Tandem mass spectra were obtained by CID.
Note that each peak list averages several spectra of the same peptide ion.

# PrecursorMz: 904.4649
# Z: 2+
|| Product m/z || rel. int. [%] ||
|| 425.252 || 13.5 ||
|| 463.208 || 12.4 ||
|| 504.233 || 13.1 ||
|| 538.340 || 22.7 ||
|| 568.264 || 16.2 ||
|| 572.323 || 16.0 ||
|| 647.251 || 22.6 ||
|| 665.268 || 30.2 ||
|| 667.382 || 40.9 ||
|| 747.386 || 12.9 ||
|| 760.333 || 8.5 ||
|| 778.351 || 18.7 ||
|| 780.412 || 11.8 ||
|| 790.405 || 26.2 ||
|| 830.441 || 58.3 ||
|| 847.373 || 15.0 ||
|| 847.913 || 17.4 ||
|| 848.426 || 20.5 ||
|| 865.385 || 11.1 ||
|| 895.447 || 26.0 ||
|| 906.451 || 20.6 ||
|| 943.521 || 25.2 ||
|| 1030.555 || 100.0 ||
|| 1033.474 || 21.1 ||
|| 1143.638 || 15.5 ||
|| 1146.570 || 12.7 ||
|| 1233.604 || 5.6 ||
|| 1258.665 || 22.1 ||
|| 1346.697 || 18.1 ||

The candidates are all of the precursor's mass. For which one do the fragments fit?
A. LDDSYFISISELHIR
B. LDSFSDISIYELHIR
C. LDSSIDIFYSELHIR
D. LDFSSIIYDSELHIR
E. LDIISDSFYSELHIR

The answer is B. Tally of matched b and y ions: 5 for A, 15 for B, 5 for C, 7 for D and 5 for E.

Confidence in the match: almost certain
Annotated peaks: 425.25 is y3+; 463.21 is b4+; 538.34 is y4+; 572.32 is y9++; 665.27 is b6+; 667.38 is y5+; 778.35 is b7+; 790.41 is y13++; 830.44 is y6+; 847.37 is b8-H2O+; 847.91 is y14++; 848.43 is y14++ 13C; 865.39 is b8+; 895.45 is prec-H2O++; 943.52 is y7+; 1030.56 is y8+; 1143.64 is y9+; 1258.67 is y10+